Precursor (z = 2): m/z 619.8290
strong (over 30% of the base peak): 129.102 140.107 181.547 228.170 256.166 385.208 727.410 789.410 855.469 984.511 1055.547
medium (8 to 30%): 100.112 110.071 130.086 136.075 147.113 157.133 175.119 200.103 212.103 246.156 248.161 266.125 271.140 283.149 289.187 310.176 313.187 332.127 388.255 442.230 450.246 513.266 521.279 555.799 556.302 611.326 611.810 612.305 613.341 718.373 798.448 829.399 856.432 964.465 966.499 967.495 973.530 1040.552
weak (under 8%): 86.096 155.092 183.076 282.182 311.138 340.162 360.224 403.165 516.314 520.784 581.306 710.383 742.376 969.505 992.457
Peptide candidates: {"AGHK(+56.03)ATLEEAR": 0.90}
Modified residues: propionylation on K4
Elemental formula: C52H87N17O18
Monoisotopic mass: 1237.6415 Da
Precursor error: +1.6 ppm
Explained intensity: 20%
Cleavages seen: 6 of 10
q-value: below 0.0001
Taxon: Homo sapiens
Assigned peaks:
175.119	y1
246.156	y2
718.373	y6
789.410	y7
973.530	y8
555.799	y9²⁺
266.125	b3
450.246	b4
521.279	b5
86.096	imm. L/I
110.071	imm. H
556.302	y9²⁺+i

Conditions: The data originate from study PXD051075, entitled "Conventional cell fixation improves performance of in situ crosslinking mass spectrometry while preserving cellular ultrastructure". Species in the dataset: Escherichia coli and Homo sapiens. Conditions of this sample: strain: A549; material: cells; treatment: no fixation; dose: 1 mM labeling reagent; time: 30 min labeling; medium: Ham's F-12K with 10% FBS. Digestion was done with trypsin. Fragmentation by HCD; spectra measured on Orbitrap Eclipse.